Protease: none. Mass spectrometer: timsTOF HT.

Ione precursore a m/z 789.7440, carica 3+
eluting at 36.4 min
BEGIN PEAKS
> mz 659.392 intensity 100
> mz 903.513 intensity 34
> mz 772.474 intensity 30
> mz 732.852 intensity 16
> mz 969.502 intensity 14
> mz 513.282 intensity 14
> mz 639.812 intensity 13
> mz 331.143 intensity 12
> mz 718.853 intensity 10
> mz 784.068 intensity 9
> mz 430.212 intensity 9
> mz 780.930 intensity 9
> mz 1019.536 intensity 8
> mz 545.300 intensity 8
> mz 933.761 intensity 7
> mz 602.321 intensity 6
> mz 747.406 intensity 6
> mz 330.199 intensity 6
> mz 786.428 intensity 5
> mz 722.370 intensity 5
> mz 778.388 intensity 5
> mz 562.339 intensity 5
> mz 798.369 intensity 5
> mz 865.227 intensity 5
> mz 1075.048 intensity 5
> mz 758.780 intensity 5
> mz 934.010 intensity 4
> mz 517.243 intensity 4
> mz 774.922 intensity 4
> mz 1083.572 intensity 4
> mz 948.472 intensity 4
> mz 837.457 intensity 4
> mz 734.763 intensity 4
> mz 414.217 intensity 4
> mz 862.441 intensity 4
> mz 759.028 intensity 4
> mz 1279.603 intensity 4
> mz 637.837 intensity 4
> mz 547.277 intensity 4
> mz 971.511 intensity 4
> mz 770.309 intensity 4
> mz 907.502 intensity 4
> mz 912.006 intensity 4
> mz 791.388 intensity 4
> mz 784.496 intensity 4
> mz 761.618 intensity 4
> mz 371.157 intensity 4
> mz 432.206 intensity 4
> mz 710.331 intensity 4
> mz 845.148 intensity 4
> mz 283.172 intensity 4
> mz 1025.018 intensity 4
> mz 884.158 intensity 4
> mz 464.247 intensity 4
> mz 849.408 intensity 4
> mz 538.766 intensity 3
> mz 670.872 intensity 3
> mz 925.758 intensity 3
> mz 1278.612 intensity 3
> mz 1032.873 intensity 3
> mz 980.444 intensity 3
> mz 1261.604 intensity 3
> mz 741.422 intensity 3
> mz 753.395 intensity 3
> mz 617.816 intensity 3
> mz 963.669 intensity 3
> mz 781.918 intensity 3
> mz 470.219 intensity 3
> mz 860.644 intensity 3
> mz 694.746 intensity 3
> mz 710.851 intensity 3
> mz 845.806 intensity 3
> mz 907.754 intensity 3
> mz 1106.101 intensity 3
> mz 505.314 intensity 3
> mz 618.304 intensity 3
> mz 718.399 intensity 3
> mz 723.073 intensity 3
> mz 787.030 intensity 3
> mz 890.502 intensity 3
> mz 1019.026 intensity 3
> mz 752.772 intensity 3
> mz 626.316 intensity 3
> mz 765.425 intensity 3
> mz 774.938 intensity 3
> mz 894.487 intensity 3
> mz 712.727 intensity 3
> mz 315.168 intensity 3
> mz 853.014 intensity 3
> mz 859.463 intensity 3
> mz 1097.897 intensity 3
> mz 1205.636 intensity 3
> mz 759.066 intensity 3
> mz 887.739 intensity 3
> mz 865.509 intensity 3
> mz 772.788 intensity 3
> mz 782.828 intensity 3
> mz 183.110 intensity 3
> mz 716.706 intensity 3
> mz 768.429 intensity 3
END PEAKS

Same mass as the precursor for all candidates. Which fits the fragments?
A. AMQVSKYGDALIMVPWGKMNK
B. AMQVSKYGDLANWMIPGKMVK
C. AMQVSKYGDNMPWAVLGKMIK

AMQVSKYGDLANWMIPGKMVK, option B.

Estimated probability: 99%
Annotated peaks: 659.392 -> y6, 903.513 -> y8, 772.474 -> y7, 732.852 -> b13(2+), 969.502 -> y17(2+), 513.282 -> int(PGKMV), 639.812 -> b12(2+), 331.143 -> b3, 784.068 -> precursor-NH3(3+), 430.212 -> b4, 545.300 -> y9(2+), 602.321 -> y10(2+), 330.199 -> y6(2+), 562.339 -> y5, 798.369 -> b14(2+), 517.243 -> b5, 414.217 -> int(PGKM), 637.837 -> y11(2+), 547.277 -> b10(2+), 1278.612 -> b12, 980.444 -> b9, 505.314 -> y4, 1019.026 -> y18(2+), 315.168 -> int(QVS)